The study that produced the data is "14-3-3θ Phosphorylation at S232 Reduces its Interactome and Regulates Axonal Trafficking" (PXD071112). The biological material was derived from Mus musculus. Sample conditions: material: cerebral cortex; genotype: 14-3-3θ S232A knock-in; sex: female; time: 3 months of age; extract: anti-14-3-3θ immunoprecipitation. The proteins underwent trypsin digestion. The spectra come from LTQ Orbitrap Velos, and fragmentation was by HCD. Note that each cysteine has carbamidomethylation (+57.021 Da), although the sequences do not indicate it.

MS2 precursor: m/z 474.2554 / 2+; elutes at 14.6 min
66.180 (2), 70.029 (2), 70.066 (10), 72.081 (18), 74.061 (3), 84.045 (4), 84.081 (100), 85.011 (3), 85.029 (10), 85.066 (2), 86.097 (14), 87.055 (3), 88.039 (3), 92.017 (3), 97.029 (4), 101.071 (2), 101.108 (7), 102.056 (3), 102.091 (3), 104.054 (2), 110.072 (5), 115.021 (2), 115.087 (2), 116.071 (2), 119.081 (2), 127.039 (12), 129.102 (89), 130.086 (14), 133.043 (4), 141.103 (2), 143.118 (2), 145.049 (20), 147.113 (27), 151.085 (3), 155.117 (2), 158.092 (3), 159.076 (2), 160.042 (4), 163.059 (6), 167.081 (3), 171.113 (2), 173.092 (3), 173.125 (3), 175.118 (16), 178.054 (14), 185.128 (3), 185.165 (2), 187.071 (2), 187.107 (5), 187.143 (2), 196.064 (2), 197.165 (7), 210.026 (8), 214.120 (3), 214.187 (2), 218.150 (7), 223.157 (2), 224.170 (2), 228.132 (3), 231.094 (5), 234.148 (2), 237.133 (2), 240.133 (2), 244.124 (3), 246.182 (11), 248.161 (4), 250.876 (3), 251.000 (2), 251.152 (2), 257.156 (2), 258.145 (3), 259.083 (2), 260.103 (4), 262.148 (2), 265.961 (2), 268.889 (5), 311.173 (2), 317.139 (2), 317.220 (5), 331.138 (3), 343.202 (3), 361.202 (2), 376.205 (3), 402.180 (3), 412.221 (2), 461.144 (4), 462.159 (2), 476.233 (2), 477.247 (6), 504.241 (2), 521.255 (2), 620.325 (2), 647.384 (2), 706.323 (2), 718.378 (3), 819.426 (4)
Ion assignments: y1 at 147.113 | y2 at 246.182 | y3 at 361.202 | y4 at 476.233 | y6 at 706.323 | y7 at 819.426 | y1-H2O at 129.102 | y1-NH3 at 130.086 | y3-H2O at 343.202 | b4-NH3(2+) at 228.132 | a1 at 101.108 | a2 at 214.187 | V immonium at 72.081 | T immonium at 74.061 | E-H2O immonium at 84.045 | K-NH3 immonium at 84.081 | L/I immonium at 86.097 | D immonium at 88.039 | E immonium at 102.056
Possible identities:
1) KITEDDVK | 0.99
PTMs: none
Share of listed intensity explained: 51%
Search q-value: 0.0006
Protein's organism: Mus musculus
Neutral mass: 946.496 Da